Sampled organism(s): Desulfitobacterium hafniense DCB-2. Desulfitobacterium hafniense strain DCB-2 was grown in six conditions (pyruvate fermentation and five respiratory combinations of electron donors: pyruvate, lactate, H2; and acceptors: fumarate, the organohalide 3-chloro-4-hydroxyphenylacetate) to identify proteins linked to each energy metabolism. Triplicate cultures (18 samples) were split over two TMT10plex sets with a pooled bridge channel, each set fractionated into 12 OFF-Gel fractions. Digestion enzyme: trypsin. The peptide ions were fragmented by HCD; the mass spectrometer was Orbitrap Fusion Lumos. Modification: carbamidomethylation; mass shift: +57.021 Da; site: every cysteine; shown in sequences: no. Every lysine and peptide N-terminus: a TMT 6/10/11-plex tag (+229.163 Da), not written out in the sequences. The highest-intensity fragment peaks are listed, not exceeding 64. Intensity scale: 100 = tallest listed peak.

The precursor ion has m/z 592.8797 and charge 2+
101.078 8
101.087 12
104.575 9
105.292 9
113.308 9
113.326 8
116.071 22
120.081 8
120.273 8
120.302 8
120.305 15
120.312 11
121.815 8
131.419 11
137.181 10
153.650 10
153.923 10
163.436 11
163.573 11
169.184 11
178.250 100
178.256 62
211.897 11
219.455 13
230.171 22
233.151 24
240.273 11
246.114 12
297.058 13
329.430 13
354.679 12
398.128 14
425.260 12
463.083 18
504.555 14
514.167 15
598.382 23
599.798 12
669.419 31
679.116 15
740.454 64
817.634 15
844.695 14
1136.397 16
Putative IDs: {"SPLAAAVLTL": "60%"}
Precursor neutral mass: 1183.745 Da
Fragment ions:
740.45,b6
669.42,b5
233.15,y2
598.38,b4
230.17,tag ion